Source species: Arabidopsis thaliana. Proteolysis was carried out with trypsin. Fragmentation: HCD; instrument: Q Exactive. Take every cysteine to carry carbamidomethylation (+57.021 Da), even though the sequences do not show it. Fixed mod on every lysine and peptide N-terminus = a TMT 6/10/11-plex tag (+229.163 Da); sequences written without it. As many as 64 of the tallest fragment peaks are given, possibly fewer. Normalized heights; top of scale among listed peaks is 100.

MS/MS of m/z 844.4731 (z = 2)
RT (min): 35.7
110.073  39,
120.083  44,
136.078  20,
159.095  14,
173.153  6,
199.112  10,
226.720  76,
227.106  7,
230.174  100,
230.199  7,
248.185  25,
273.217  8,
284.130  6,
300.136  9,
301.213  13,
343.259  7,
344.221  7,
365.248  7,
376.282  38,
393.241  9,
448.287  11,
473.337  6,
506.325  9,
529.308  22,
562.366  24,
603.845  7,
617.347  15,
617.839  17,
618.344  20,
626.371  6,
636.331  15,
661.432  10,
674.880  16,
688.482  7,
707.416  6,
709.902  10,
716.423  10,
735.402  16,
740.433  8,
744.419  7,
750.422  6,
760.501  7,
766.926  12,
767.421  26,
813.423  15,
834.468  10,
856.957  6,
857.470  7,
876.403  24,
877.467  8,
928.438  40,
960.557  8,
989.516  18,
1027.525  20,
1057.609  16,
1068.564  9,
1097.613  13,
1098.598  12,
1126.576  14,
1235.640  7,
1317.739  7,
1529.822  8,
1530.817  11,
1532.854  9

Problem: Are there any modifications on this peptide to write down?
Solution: Modifications to report: none.

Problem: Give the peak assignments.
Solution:
m/z 376.282: y1 +K
m/z 562.366: y2 +W
m/z 661.432: y3 +V
m/z 760.501: y4 +V
m/z 301.213: b1 +A
m/z 448.287: b2 +F
m/z 813.423: b5 +SYD
m/z 928.438: b6 +D
m/z 1027.525: b7 +V
m/z 1126.576: b8 +V
m/z 273.217: a1
m/z 1098.598: a8
m/z 120.083: imm F
m/z 136.078: imm Y
m/z 159.095: imm W
m/z 230.174: whole tag

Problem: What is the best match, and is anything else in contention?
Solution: AFSYDDVVWK, 99%
Probably co-isolated: NLCDSGIVQPYPPLCDVK/3 at m/z 845.12, with b3 617.347, y4 750.422, y6 960.557, b7 989.516, y7 1057.609, y9 1317.739